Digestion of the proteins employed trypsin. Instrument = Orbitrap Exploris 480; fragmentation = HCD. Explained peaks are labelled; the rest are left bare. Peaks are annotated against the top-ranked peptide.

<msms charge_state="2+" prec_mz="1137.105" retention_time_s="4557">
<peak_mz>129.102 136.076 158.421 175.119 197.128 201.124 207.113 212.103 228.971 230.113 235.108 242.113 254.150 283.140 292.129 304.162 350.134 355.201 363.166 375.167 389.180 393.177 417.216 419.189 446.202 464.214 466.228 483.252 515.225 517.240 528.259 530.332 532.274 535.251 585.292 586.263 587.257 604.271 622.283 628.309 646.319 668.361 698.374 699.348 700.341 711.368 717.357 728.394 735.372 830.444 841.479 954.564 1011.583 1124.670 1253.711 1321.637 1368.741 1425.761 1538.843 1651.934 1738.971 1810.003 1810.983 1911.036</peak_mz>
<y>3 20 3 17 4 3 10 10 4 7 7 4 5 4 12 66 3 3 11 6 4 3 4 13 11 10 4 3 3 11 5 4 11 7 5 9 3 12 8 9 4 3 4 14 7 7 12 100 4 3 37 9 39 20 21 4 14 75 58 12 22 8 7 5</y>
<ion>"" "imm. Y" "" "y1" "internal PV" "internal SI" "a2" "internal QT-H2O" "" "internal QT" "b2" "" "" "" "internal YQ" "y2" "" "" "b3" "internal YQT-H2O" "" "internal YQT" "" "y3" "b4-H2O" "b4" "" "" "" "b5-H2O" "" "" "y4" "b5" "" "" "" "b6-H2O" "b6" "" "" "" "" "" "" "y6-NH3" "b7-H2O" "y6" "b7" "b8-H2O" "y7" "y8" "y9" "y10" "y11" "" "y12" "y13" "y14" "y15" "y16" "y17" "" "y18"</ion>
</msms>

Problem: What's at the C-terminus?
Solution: The residue is arginine (R).

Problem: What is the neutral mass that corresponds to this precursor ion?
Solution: First m/z − 1.00728, then × 2: 2272.195 Da.

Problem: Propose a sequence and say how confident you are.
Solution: {"AYQTASIIGDELGIIPVIDER": "very high"}

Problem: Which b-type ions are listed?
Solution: b2, b3, b4, b5, b6 and b7.